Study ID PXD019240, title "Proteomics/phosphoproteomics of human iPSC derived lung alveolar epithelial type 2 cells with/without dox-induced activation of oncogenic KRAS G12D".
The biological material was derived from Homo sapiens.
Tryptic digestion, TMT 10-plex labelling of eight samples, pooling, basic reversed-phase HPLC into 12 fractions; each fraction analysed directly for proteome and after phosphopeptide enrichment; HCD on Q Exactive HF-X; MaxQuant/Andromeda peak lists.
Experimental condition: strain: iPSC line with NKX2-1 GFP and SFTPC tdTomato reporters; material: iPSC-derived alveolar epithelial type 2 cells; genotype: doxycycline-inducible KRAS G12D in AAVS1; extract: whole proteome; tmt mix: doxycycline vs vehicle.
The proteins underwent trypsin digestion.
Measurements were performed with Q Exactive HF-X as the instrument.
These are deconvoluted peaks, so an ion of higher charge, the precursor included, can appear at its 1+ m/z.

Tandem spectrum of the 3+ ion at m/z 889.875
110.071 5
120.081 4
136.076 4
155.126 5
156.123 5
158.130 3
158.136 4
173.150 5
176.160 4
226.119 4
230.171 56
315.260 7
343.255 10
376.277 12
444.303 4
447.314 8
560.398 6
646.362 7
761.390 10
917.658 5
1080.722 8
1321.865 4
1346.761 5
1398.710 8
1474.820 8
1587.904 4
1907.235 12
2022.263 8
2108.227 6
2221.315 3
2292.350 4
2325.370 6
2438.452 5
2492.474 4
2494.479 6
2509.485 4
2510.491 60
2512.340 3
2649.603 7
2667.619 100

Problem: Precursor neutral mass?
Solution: 2666.603 Da, found by subtracting 1.00728 from the m/z and multiplying the difference by 3.

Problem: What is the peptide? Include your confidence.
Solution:
  (tmt)-LTSDDVK(tmt)EQIYK(tmt)LAK(tmt) - 99%

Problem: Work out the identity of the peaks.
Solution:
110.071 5 n/a
120.081 4 n/a
136.076 4 imm Y
155.126 5 n/a
156.123 5 n/a
158.130 3 n/a
158.136 4 n/a
173.150 5 n/a
176.160 4 n/a
226.119 4 n/a
230.171 56 whole tag
315.260 7 a1
343.255 10 b1
376.277 12 y1
444.303 4 b2
447.314 8 y2
560.398 6 y3
646.362 7 b4
761.390 10 b5
917.658 5 y4
1080.722 8 y5
1321.865 4 y7
1346.761 5 b8
1398.710 8 n/a
1474.820 8 b9
1587.904 4 b10
1907.235 12 y10
2022.263 8 y11
2108.227 6 b12
2221.315 3 b13
2292.350 4 b14
2325.370 6 y14
2438.452 5 n/a
2492.474 4 n/a
2494.479 6 n/a
2509.485 4 n/a
2510.491 60 n/a
2512.340 3 n/a
2649.603 7 n/a
2667.619 100 p

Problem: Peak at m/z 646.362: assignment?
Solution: The peak at m/z 646.362 is b4: the first 4 residues (LTSD), charge 1+.

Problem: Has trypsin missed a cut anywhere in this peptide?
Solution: 2, namely after K7 and K12.